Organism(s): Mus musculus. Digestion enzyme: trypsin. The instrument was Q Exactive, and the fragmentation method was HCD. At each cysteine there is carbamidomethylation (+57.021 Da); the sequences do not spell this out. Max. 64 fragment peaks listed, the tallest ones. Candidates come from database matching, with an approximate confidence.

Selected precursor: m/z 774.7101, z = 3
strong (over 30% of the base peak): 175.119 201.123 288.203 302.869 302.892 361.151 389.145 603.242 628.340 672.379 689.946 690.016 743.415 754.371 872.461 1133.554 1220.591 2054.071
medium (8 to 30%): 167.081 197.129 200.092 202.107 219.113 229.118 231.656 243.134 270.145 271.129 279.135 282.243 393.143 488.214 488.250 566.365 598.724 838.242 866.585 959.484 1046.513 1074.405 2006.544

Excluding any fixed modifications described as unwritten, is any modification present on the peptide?
Yes, record cyclisation to pyroglutamate on the N-terminus.

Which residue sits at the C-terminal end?
That is arginine (R).

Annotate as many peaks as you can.
mz,ion
175.119,y1+
672.379,y6+
743.415,y7+
872.461,y8+
959.484,y9+
1046.513,y10+
1133.554,y11+
1220.591,y12+
754.371,y15++
389.145,b3+
488.214,b4+
603.242,b5+
361.151,a3+
201.123,internal SL
229.118,internal DL

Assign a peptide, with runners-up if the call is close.
(-17.03)-QNYVDLVSSLSSSSEAPSQGKR (firm, 99%)

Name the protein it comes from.
Enoyl-CoA delta isomerase 2 (Eci2, Q9WUR2), residues 107 to 128.

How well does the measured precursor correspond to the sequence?
Calculation gives m/z 774.7118, hence an error of -2.2 ppm.